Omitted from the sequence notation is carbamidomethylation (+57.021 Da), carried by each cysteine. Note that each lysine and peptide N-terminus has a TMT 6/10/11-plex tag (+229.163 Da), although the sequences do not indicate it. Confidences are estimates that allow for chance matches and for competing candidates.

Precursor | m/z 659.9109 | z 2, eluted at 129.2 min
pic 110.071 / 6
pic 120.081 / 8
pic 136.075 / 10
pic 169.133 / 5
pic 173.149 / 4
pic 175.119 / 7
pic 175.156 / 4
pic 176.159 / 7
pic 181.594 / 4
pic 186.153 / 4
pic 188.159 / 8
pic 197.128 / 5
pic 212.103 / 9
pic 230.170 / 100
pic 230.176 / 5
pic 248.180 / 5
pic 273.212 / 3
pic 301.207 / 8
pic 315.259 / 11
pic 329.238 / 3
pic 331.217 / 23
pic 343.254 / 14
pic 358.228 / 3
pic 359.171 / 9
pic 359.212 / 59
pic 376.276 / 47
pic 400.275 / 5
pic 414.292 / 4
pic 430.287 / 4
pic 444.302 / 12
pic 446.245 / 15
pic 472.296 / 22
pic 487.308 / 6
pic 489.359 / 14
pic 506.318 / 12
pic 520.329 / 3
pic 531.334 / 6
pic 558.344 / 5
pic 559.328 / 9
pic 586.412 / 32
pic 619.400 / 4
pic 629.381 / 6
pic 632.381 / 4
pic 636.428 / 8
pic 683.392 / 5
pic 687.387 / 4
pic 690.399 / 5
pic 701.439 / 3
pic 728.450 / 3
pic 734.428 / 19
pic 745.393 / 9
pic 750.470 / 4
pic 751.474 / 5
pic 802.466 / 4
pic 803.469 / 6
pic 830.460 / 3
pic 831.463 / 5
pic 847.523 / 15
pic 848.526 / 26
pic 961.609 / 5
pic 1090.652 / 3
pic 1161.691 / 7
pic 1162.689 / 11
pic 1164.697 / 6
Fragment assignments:
y(1) +K: 376.276
y(2) +L: 489.359
y(3) +F: 636.428
y(4) +N: 750.470
y(5) +P: 847.523
b(1) +E: 359.212
b(2) +L: 472.296
b(4) +PN: 683.392
b(5) +F: 830.460
y(3)-NH3: 619.400
a(1): 331.217
a(2): 444.302
a(5): 802.466
internal PNF: 359.171
immonium F: 120.081
whole tag: 230.170
ID: ELPNFLK
Probability: 0.99
Chemical formula: C57[13C]8H105N11[15N]2O15; Cleavages seen: 6 of 6; Stretches of unproven order: none

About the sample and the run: The sample derives from Sus scrofa domesticus. Sample details: material: lung tissue; tmt mix: control and hydrogen sulfide inhalation lung samples; fraction: fraction 4. For digestion, trypsin was used. Run on Orbitrap Fusion Lumos, fragmented with HCD.